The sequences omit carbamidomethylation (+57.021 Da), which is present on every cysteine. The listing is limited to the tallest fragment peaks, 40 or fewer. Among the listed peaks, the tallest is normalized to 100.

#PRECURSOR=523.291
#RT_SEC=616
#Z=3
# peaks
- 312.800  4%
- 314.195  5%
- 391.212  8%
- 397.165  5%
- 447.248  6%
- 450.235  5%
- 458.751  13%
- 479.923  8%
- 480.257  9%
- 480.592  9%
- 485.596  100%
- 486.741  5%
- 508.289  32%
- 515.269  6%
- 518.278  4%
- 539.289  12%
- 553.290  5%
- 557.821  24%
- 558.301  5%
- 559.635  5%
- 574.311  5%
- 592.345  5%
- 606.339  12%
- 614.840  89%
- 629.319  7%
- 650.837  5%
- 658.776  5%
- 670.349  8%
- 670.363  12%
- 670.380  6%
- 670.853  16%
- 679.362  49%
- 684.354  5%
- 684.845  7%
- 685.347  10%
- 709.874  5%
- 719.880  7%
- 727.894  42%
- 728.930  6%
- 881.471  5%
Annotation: 574.31 y4; 458.75 y7 2+; 508.29 y8 2+; 557.82 y9 2+; 614.84 y10 2+; 679.36 y11 2+; 727.89 y12 2+; 485.60 y12 3+; 553.29 b5; 314.20 y2-NH3; 450.24 y7-NH3 2+; 606.34 y10-NH3 2+; 670.36 y11-H2O 2+; 670.85 y11-NH3 2+
Rank 1: LPENVVVKDQDRR
Confidence: 99%
Runners-up: none in contention
Molecular formula: C66H114N22O22; Theoretical neutral mass: 1566.8478 Da; Bond coverage: 7 of 12; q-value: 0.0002; Neutral mass: 1566.851 Da; Stretches of unproven order: V7-D9, Q10-R13

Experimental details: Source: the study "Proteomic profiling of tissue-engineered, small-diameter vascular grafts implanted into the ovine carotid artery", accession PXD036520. Taxonomy: Ovis aries. Peptides were produced with trypsin as the protease. Instrument of acquisition: timsTOF Pro.